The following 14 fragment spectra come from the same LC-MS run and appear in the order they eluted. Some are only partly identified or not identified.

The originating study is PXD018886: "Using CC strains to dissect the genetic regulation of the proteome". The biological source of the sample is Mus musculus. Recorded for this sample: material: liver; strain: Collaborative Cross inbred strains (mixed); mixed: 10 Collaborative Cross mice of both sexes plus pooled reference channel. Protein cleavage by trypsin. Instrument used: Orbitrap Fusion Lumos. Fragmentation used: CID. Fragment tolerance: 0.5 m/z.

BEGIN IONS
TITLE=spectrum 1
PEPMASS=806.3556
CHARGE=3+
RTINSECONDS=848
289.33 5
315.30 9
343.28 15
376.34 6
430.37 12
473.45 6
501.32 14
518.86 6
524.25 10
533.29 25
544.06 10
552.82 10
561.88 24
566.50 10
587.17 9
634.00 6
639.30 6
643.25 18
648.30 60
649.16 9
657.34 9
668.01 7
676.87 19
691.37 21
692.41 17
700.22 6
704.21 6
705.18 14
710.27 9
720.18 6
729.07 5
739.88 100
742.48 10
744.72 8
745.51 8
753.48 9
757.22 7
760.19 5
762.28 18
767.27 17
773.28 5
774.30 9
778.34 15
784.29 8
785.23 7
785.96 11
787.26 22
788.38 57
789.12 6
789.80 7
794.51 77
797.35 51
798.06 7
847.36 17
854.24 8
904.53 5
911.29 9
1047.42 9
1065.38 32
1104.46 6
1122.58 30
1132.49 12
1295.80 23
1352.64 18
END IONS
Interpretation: no peptide assigned
Neutral mass: 2416.045 Da

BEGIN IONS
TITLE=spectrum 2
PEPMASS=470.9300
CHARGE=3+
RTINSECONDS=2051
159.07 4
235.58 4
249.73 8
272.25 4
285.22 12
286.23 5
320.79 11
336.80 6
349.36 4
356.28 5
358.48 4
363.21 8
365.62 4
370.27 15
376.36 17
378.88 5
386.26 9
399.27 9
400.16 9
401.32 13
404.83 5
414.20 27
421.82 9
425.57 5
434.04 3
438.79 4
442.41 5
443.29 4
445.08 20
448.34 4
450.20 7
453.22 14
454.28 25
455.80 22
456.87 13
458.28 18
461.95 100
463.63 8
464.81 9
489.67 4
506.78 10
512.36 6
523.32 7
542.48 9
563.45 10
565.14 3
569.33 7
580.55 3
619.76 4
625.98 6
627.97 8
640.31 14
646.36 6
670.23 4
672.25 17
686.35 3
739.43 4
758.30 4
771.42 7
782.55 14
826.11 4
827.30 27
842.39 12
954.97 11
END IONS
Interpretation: [TMT6plex]-GNPAAVC[Carbamidomethyl]LLE[Dehydrated]R (confidence 80%)
Neutral mass: 1409.768 Da
Peaks accounted for:
249.73,b(3) 2+
285.22,b(4) 2+
320.79,b(5) 2+
336.80,y(5) 2+
370.27,b(6) 2+
386.26,y(6) 2+
399.27,y(3)
401.32,b(2)
421.82,y(7) 2+
450.20,b(7) 2+
506.78,b(8) 2+
512.36,y(4)
563.45,b(9) 2+
569.33,b(4)
640.31,b(5)
672.25,y(5)
739.43,b(6)
771.42,y(6)
842.39,y(7)

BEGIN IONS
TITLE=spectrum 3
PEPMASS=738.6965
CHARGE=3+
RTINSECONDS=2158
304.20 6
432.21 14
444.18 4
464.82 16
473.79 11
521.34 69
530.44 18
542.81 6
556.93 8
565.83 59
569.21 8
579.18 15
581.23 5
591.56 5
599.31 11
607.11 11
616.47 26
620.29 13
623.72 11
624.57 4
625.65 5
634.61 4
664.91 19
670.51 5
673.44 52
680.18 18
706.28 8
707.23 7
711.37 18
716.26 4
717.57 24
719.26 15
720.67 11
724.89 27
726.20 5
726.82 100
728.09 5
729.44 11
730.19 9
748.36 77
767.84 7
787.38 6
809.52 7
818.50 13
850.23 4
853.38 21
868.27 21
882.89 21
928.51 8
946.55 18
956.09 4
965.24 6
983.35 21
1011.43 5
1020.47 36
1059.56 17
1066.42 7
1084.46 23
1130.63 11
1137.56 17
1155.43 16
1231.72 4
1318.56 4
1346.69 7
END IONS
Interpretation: [TMT6plex]-AVGYQPTLATDMGTM[Oxidation]QER (confidence 99%)
Elemental formula: C90[13C]4H153N24[15N]O32S2 | Calculated mass: 2213.0659 Da | Precursor error: +0.8 ppm | Backbone bonds with an ion: 12 of 17 | Neutral mass: 2213.068 Da | Specificity: one end was not made by the enzyme | Order taken from the database: A1-Y4, P6-T7, M12-G13
Peaks accounted for:
304.20,y(2)
432.21,y(3)
473.79,b(7) 2+
530.44,b(8) 2+
542.81,y(9) 2+
556.93,b(9)-H2O 2+
565.83,b(9) 2+
569.21,y(10)-H2O 2+
579.18,y(4)
616.47,b(10) 2+
620.29,b(4)
634.61,y(11) 2+
664.91,b(11)-H2O 2+
680.18,y(5)
719.26,y(6)-H2O
724.89,y(13)-H2O 2+
748.36,b(5)
767.84,b(13) 2+
809.52,b(14)-H2O 2+
818.50,b(14) 2+
850.23,y(7)-H2O
868.27,y(7)
882.89,b(15)-H2O 2+
928.51,b(7)-H2O
946.55,b(7)
956.09,b(16) 2+
965.24,y(8)-H2O
983.35,y(8)
1011.43,b(17)-H2O 2+
1020.47,b(17) 2+
1059.56,b(8)
1066.42,y(9)-H2O
1084.46,y(9)
1130.63,b(9)
1155.43,y(10)
1231.72,b(10)
1346.69,b(11)

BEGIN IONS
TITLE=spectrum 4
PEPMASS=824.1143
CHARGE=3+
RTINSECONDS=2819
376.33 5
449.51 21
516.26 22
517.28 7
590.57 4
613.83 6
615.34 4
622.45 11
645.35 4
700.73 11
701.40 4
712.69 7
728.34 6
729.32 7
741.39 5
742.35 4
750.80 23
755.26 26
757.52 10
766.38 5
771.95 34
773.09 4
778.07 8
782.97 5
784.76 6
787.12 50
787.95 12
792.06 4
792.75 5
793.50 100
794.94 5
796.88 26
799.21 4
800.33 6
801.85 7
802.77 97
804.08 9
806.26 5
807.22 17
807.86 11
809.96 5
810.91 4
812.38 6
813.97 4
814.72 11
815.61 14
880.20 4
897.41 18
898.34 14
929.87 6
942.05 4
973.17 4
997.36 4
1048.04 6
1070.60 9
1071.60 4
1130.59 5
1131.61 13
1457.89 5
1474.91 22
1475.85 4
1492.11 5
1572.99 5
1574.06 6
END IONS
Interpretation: [TMT6plex]-VLM[Oxidation]ATNRPDTLDPALMRPGR as its M+1 isotope (confidence 80%)
Neutral mass: 2469.321 Da (M+1 peak)
Peaks accounted for:
449.51,y(8) 2+
516.26,b(7) 2+
613.83,y(11) 2+
622.45,b(9) 2+
787.12,b(12) 2+
800.33,y(7)
897.41,y(8)
1457.89,b(11)
1572.99,b(12)
1574.06,b(12) isotope

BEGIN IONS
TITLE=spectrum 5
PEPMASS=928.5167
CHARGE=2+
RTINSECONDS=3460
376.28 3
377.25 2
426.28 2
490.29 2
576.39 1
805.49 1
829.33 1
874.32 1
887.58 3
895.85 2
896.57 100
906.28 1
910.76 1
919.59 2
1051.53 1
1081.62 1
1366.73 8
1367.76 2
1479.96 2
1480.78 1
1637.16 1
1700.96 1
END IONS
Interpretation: [TMT6plex]-M[Oxidation]LPSTFETQSIK[TMT6plex] (confidence 90%)
Elemental formula: C77[13C]8H140N16[15N]2O25S | Calculated mass: 1855.0167 Da | Precursor error: +1.2 ppm | Backbone bonds with an ion: 5 of 11 | Neutral mass: 1855.019 Da | Specificity: one end was not made by the enzyme | Order taken from the database: M1-L2, P3-T5, F6-E7, T8-Q9, S10-I11
Peaks accounted for:
376.28,y(1)
490.29,b(2)
576.39,y(3)
805.49,y(5)
919.59,parent-H2O 2+
1051.53,b(7)
1081.62,y(7)
1366.73,y(10)
1480.78,b(11)

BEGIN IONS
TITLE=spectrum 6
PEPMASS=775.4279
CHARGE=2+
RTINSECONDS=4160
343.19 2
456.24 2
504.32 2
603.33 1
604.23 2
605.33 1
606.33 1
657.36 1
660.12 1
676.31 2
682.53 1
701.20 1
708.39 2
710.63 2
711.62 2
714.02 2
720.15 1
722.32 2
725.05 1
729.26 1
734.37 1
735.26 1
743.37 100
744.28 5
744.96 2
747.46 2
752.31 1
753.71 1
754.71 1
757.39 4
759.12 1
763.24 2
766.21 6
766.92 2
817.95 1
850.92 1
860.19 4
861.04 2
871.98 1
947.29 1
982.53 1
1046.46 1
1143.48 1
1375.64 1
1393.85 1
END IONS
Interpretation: [TMT6plex]-LLM[Oxidation]SVQESLER (confidence 98%)
Elemental formula: C63[13C]4H117N16[15N]O22S | Calculated mass: 1548.8384 Da | Precursor error: +1.8 ppm | Backbone bonds with an ion: 2 of 10 | Neutral mass: 1548.841 Da | Specificity: one end was not made by the enzyme | Order taken from the database: L2-S4, V5-R11
Peaks accounted for:
343.19,b(1)
604.23,y(10) 2+
743.37,y(6)-H2O
766.21,parent-H2O 2+
860.19,y(7)
861.04,y(7) isotope

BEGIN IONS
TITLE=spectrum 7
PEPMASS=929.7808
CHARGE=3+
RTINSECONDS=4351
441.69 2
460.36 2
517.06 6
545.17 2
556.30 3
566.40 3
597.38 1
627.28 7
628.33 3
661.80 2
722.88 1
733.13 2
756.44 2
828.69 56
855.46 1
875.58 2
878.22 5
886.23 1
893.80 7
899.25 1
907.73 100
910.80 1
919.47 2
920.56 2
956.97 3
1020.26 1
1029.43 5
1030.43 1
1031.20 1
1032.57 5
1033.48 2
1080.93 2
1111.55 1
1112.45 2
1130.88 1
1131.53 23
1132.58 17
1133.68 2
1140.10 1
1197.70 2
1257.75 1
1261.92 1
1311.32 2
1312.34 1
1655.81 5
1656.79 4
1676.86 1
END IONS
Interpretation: [TMT6plex]-YPDQWIVPGGGM[Oxidation]EPEEEPGGAAVR as its M+1 isotope (confidence 85%)
Elemental formula: C120[13C]4H185N30[15N]O40S | Calculated mass: 2785.3220 Da | Backbone bonds with an ion: 6 of 23 | Neutral mass: 2786.321 Da (M+1 peak) | Order taken from the database: Y1-W5, P8-E13, P14-E16, P18-R24
Peaks accounted for:
460.36,b(5) 2+
556.30,y(11) 2+
566.40,b(7) 2+
627.28,y(7)
628.33,y(7) isotope
756.44,y(8)
828.69,y(17) 2+
919.47,b(5)
1032.57,b(6)
1033.48,b(6) isotope
1131.53,b(7)
1132.58,b(7) isotope
1655.81,y(17)
1656.79,y(17) isotope

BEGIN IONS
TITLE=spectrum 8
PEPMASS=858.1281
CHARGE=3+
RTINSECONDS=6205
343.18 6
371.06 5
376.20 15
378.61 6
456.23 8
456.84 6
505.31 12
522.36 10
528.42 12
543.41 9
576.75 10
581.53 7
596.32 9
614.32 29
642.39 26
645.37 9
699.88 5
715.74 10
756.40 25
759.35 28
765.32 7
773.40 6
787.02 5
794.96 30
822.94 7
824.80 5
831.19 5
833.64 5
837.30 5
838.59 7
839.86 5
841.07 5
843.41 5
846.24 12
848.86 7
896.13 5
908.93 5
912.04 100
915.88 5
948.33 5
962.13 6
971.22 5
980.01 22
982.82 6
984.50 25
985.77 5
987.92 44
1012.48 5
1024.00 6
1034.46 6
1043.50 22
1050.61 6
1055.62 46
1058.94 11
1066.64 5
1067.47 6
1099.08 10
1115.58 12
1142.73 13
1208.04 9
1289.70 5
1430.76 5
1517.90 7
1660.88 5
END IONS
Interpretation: [TMT6plex]-IISAPSADAPMFVMGVNHEK[TMT6plex] (confidence 99%)
Elemental formula: C109[13C]8H188N26[15N]2O32S2 | Calculated mass: 2571.3595 Da | Precursor error: +1.2 ppm | Backbone bonds with an ion: 15 of 19 | Neutral mass: 2571.362 Da | Specificity: one end was not made by the enzyme | Order taken from the database: P5-D8, G15-V16
Peaks accounted for:
343.18,b(1)
376.20,y(1)
378.61,y(4) 2+
456.23,b(2)
456.84,y(6) 2+
505.31,y(2)
522.36,y(7) 2+
528.42,b(9) 2+
543.41,b(3)
576.75,b(10) 2+
596.32,b(4)-H2O
614.32,b(4)
642.39,y(3)
645.37,y(9) 2+
715.74,b(12) 2+
756.40,y(4)
759.35,y(11) 2+
765.32,b(13) 2+
794.96,y(12) 2+
843.41,y(13)-H2O 2+
908.93,b(16) 2+
980.01,y(16) 2+
984.50,b(8)
1034.46,b(18) 2+
1043.50,y(7)
1055.62,b(9)
1058.94,y(18) 2+
1099.08,b(19) 2+
1115.58,y(19) 2+
1142.73,y(8)
1289.70,y(9)
1430.76,b(12)
1517.90,y(11)
1660.88,b(14)

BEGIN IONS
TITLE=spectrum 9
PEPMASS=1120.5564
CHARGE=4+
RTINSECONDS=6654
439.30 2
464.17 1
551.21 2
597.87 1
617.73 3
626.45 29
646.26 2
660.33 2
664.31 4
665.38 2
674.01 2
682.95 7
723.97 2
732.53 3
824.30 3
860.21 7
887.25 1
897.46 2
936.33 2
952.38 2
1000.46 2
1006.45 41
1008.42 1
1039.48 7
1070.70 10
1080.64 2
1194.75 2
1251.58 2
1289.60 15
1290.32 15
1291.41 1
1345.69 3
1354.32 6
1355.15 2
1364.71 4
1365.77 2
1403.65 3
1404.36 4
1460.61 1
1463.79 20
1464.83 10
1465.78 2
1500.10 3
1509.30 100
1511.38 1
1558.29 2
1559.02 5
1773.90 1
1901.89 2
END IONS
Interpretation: none found
Neutral mass: 4478.196 Da

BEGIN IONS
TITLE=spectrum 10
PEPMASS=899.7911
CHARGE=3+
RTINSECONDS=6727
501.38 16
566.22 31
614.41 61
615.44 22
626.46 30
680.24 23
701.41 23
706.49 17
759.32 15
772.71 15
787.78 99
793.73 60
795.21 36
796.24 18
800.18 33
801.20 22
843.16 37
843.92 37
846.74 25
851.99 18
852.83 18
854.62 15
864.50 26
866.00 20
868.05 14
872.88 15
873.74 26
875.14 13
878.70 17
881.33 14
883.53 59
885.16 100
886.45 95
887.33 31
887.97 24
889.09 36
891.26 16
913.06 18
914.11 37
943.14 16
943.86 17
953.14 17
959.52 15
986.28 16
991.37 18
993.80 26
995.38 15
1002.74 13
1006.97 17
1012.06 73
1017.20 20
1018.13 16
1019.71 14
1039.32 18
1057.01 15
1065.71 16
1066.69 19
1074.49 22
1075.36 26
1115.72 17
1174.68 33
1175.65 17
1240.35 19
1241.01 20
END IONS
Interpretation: [TMT6plex]-TGLIPSNYVAEQAESIDNPLHEA (confidence 90%)
Elemental formula: C115[13C]4H186N29[15N]O41 | Calculated mass: 2696.3496 Da | Precursor error: +0.7 ppm | Backbone bonds with an ion: 11 of 22 | Neutral mass: 2696.351 Da | Specificity: one end was not made by the enzyme | Order taken from the database: T1-L3, S6-Y8, A10-A13, S15-I16, P19-H21, E22-A23
Peaks accounted for:
501.38,b(3)
566.22,y(5)
614.41,b(4)
615.44,b(4) isotope
680.24,y(6)
787.78,b(13) 2+
795.21,y(7)
796.24,y(7) isotope
843.16,b(14)-H2O 2+
851.99,b(14) 2+
886.45,b(15)-H2O 2+
993.80,y(18) 2+
995.38,y(9)
1066.69,b(18) 2+
1075.36,b(8)
1174.68,b(9)
1175.65,b(9) isotope
1240.35,b(21) 2+

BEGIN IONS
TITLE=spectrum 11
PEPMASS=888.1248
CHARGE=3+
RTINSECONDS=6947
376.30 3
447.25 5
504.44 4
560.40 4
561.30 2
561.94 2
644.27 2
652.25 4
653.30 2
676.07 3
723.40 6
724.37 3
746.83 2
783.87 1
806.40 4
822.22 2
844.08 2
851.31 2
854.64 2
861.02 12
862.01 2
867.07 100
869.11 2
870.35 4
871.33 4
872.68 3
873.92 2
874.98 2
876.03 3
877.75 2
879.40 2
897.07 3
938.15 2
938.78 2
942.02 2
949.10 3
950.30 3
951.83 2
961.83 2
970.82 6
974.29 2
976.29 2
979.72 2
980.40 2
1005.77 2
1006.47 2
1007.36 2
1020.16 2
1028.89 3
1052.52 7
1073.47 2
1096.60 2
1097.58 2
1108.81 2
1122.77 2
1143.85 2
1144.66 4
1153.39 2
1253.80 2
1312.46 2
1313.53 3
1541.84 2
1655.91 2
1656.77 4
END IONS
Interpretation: [TMT6plex]-FFQPTVFTDVEDHM[Oxidation]YIAK[TMT6plex] (confidence 99%)
Elemental formula: C119[13C]8H186N24[15N]2O34S | Calculated mass: 2661.3555 Da | Precursor error: -1.1 ppm | Backbone bonds with an ion: 8 of 17 | Neutral mass: 2661.353 Da | Specificity: one end was not made by the enzyme | Order taken from the database: F1-Q3, P4-D9, V10-D12
Peaks accounted for:
376.30,y(1)
447.25,y(2)
504.44,y(6) 2+
560.40,y(3)
652.25,b(3)
653.30,b(3) isotope
676.07,y(9) 2+
723.40,y(4)
724.37,y(4) isotope
870.35,y(5)
897.07,b(13) 2+
1108.81,b(16) 2+
1655.91,b(12)

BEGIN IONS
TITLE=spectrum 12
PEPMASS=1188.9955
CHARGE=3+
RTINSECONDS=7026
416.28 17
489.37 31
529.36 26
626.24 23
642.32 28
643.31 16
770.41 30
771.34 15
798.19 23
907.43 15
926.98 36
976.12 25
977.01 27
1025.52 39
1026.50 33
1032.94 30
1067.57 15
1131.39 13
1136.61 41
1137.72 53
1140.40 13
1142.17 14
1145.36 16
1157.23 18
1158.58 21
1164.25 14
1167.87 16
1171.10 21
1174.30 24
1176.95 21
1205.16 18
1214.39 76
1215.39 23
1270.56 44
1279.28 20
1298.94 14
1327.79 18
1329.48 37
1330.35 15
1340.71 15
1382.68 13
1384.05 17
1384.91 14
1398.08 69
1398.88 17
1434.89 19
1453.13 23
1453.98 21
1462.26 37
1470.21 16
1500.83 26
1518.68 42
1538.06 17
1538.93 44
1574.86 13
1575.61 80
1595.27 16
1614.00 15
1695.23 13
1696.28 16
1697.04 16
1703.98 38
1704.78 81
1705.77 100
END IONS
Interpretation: [TMT6plex]-WLLQHTEYRPQ[Deamidated]VAVIC[Carbamidomethyl]GSGLGGLTAHLK[TMT6plex] as its M+1 isotope (confidence 80%) / [TMT6plex]-WLLQHTEYRPQVAVIC[Carbamidomethyl]GSGLGGLTAHLK[TMT6plex] as its M+2 isotope (confidence 5%)
The extra dalton could be deamidation or an isotope peak.
Neutral mass: 3563.965 Da (M+1 peak)
Peaks accounted for (top candidate):
416.28,b(1)
489.37,y(2)
529.36,b(2)
626.24,y(3)
642.32,b(3)
643.31,b(3) isotope
770.41,b(4)
771.34,b(4) isotope
907.43,b(5)
926.98,b(13) 2+
977.01,b(14) 2+
1025.52,y(8)
1032.94,b(15) 2+
1137.72,b(7)
1214.39,y(21) 2+
1270.56,b(20) 2+
1298.94,b(21) 2+
1329.48,y(23) 2+
1384.05,b(23) 2+
1398.08,y(24) 2+
1462.26,y(25) 2+
1470.21,b(25) 2+
1518.68,y(26) 2+
1574.86,y(27) 2+
1595.27,b(27) 2+

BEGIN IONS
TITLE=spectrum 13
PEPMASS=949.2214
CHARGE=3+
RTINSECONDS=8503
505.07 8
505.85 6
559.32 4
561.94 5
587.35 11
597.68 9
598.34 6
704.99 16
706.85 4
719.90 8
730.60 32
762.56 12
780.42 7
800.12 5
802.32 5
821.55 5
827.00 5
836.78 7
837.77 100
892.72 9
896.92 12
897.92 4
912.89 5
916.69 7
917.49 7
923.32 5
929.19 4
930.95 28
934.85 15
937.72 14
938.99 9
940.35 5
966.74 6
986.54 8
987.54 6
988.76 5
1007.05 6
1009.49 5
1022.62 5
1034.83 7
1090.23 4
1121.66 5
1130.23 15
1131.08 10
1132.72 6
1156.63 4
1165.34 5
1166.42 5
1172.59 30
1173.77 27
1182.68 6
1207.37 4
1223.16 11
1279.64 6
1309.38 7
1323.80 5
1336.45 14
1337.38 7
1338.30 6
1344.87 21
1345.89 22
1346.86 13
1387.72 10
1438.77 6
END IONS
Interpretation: unidentified
Neutral mass: 2844.642 Da

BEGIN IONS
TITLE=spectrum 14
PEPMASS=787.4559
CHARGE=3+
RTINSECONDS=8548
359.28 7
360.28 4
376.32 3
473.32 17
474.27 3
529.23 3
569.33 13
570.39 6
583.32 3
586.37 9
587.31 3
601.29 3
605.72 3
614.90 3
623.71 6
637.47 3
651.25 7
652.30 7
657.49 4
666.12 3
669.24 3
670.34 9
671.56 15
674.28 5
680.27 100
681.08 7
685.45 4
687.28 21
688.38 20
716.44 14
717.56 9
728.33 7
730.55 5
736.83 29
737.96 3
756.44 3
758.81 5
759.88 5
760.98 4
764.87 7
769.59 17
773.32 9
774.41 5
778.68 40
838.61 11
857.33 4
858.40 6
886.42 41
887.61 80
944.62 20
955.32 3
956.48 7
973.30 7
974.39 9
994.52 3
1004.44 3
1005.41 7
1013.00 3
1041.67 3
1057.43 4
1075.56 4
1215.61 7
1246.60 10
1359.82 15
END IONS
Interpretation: [TMT6plex]-RAAQLC[Carbamidomethyl]GAGMAAVVEK[TMT6plex]IR as its M+1 isotope (confidence 25%) / [TMT6plex]-LTEDPNHRVLLLEAGPK[TMT6plex] (confidence 5%)
Another sequence also explains some of the peaks.
Neutral mass: 2359.346 Da (M+1 peak)
Peaks accounted for (top candidate):
687.28,y(11) 2+
756.44,y(4)-H2O
769.59,b(5)